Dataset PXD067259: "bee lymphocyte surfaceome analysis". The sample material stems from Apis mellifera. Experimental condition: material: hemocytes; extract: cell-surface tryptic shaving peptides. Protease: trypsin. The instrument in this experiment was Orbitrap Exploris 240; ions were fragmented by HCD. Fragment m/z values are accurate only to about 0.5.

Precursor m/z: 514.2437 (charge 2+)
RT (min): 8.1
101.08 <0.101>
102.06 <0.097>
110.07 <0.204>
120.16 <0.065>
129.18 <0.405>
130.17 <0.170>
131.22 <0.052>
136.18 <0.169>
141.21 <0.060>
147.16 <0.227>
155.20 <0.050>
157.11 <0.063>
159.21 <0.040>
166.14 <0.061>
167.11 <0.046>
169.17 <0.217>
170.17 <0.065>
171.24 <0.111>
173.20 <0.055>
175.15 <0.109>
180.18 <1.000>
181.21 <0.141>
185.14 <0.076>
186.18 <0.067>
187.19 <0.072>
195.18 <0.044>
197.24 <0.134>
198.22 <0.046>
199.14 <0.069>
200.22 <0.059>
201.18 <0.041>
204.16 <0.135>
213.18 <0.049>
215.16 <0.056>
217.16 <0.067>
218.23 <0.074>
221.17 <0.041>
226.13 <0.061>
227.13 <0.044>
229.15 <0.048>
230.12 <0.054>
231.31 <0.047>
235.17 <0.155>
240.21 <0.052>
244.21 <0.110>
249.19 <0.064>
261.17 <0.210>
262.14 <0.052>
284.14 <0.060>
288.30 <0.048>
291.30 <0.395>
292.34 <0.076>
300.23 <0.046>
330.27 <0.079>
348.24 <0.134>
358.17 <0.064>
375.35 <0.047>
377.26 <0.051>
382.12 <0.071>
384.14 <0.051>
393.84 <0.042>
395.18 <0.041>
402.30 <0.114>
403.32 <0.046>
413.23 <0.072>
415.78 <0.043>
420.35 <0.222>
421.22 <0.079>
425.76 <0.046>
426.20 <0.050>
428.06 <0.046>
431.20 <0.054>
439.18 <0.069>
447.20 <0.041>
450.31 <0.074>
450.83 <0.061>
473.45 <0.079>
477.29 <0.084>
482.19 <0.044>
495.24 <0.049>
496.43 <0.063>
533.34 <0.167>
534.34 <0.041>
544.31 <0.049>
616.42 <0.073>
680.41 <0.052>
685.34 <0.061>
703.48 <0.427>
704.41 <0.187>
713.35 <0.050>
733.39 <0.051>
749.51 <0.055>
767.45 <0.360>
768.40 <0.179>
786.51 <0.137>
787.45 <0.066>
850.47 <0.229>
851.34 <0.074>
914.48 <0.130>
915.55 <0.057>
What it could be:
  IM[Oxidation]SM[Oxidation]IESGK [very high]
Mods: oxidation on M2 and oxidation on M4
Error: +0.3 ppm
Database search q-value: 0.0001
Protein: Aldehyde dehydrogenase, mitochondrial (550687, A0A7M7R7A7)
Location: 363-371
Organism: Apis mellifera
Order taken from the database: none
Ion assignments: y1-H2O (129.18) | y1 (147.16) | y2-NH3 (187.19) | y2 (204.16) | b2-NH3 (244.21) | b2 (261.17) | y3 (291.30) | b3-H2O (330.27) | b3 (348.24) | y4-H2O (402.30) | y4 (420.35) | y4 isotope (421.22) | b4-H2O (477.29) | b4 (495.24) | y5 (533.34) | y5 isotope (534.34) | y6 (680.41) | y7-H2O (749.51) | y7 (767.45) | y7 isotope (768.40) | y8 (914.48) | y8 isotope (915.55)